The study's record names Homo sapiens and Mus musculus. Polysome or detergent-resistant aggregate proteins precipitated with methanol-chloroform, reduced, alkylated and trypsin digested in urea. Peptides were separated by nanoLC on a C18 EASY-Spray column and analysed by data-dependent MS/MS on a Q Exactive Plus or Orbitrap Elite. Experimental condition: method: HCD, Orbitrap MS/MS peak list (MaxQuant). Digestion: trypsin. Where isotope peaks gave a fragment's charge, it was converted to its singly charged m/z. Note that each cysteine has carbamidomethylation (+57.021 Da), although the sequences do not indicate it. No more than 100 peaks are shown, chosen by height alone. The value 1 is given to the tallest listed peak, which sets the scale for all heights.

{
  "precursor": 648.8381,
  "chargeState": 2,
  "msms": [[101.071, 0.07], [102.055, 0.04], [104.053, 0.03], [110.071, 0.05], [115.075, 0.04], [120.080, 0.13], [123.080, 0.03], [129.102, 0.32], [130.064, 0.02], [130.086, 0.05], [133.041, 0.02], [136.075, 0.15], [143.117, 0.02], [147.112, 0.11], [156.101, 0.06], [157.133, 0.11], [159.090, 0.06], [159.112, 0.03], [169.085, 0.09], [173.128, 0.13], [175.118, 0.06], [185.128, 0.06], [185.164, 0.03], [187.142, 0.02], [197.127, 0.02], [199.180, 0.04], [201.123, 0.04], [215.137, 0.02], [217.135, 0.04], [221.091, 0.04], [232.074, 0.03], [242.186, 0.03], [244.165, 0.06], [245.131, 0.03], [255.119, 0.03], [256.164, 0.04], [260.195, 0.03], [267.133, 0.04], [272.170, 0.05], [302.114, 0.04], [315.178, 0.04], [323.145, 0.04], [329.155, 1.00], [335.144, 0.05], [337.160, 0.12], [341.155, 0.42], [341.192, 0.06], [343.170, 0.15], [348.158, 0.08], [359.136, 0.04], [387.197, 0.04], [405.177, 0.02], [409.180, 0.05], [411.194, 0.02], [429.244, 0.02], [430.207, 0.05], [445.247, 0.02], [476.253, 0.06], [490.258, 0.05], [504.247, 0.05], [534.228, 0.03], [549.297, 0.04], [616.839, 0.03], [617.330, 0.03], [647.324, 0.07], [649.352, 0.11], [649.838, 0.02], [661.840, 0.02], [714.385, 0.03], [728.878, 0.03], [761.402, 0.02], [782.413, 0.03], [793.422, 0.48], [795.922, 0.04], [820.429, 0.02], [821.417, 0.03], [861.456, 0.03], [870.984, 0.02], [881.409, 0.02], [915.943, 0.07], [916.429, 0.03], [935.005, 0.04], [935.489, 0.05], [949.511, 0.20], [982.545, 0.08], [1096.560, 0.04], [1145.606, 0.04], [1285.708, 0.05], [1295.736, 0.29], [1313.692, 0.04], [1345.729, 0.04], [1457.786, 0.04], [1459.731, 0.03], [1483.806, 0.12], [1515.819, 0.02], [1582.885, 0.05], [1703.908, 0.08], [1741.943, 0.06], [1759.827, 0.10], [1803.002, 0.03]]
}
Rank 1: K[Lactyl]M[Oxidation]GVPYCIIK
Estimated confidence: likely
Annotated peaks:
793.422,y6
129.102,y1-H2O
949.511,y8
136.075,imm Y
173.128,a1
147.112,y1
348.158,b2
476.253,a4
504.247,b4
130.086,y1-NH3
1096.560,y9
260.195,y2
616.839,precursor-CH4SO++
104.053,imm M
242.186,y2-H2O
405.177,b3
133.041,imm C(cam)